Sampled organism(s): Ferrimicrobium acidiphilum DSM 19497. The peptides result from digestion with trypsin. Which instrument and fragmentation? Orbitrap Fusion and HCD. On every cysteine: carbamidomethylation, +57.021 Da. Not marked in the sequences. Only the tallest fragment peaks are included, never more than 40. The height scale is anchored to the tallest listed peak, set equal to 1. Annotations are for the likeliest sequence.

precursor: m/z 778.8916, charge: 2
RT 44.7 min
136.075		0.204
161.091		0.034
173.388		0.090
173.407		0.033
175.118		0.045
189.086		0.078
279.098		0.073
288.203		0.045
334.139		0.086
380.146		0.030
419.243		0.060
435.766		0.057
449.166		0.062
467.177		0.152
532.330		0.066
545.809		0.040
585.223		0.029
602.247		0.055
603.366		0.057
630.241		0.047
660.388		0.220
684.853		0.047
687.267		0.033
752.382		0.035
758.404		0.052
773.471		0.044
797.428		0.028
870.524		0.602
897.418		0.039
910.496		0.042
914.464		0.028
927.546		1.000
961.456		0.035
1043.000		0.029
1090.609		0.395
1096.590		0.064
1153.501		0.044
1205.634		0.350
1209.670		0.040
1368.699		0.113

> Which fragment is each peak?
175.118 -> y1 +R, 288.203 -> y2 +L, 419.243 -> y3 +M, 532.330 -> y4 +L, 603.366 -> y5 +A, 660.388 -> y6 +G, 773.471 -> y7 +L, 870.524 -> y8 +P, 435.766 -> y8^2, 927.546 -> y9 +G, 1090.609 -> y10 +Y, 545.809 -> y10^2, 1205.634 -> y11 +D, 1368.699 -> y12 +Y, 684.853 -> y12^2, 189.086 -> b2 +ST, 467.177 -> b4 +YD, 630.241 -> b5 +Y, 687.267 -> b6 +G, 334.139 -> b3-18, 449.166 -> b4-18, 161.091 -> a2, 602.247 -> a5, 279.098 -> int YD, 380.146 -> int TYD, 136.075 -> immonium Y

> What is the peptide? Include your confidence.
STYDYGPLGALMLR
Confidence: firm